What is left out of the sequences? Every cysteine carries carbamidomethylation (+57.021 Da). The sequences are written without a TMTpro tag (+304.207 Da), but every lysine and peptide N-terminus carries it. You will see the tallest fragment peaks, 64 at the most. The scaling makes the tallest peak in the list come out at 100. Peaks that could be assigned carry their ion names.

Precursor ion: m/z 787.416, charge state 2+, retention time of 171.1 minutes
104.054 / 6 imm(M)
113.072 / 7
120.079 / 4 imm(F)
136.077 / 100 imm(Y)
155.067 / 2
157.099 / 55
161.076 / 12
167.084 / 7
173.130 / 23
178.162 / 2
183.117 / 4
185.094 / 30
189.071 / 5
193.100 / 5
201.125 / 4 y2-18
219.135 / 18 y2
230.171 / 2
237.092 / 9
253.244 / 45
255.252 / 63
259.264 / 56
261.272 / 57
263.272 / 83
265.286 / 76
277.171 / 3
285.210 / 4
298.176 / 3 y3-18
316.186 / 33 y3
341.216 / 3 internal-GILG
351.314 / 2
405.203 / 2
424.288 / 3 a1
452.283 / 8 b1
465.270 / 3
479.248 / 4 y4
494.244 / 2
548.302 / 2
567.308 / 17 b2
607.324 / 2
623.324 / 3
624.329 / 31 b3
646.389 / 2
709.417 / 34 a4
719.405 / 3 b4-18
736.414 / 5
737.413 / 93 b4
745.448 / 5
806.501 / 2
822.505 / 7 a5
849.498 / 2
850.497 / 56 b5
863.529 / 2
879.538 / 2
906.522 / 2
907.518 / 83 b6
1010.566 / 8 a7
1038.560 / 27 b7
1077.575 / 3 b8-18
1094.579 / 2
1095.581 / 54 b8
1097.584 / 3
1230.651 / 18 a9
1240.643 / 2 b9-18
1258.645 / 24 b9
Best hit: FDGILGMGYPSI, 0.99
PTMs: only the fixed ones; Elemental formula: C67[13C]7H113N13[15N]2O20S; Monoisotopic mass: 1572.8183 Da; Explained intensity: 52%; Neutral mass: 1572.817 Da; Specificity: one end was not made by the enzyme; Residues the ladder does not order: S11-I12

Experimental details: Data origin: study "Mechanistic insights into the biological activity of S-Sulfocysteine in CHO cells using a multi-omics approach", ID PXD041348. Organism of origin: Cricetulus griseus. Sample conditions: run type: fraction series; strain: CHO-K1 GS; material: cells; extract: tryptic peptides, high pH reversed-phase fraction; fraction: fraction 3. The digestion used trypsin. Instrument | timsTOF Pro.